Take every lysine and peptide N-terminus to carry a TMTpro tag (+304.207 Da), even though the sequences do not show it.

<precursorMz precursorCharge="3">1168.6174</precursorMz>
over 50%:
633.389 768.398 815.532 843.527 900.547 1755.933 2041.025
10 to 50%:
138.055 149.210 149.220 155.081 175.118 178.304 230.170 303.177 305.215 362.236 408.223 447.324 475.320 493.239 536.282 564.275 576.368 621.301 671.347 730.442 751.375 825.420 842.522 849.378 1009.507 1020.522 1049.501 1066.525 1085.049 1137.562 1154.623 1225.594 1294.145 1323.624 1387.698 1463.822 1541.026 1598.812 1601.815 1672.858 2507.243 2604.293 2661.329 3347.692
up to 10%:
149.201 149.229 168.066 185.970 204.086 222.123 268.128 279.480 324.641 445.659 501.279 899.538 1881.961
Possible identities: {"GLTGPIGPP[Oxidation]GPAGAP[Oxidation]GDKGEAGPSGPP[Oxidation]GPTGAR": "65%"}
Neutral mass: 3502.830 Da
Fragment annotation:
  175.118 y1
  303.177 y3
  501.279 y5
  671.347 y7
  768.398 y8
  825.420 y9
  1009.507 y11
  1066.525 y12
  1137.562 y13
  1323.624 y15
  1755.933 y16
  2041.025 y19
  1085.049 y21++
  2507.243 y25
  2604.293 y26
  2661.329 y27
  1387.698 y28++
  362.236 b1
  475.320 b2
  576.368 b3
  633.389 b4
  730.442 b5
  843.527 b6
  900.547 b7
  1463.822 b14
  751.375 y8-NH3
  1049.501 y12-NH3
  1294.145 y26-NH3++
  447.324 a2
  815.532 a6
  155.081 int GP
  268.128 int GPP[Oxidation]
  493.239 int PP[Oxidation]GPAG
  305.215 cleaved tag

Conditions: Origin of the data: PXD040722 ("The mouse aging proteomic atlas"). This one is from Mus musculus. The protein sample was treated with trypsin for digestion. Which instrument? Orbitrap Fusion Lumos.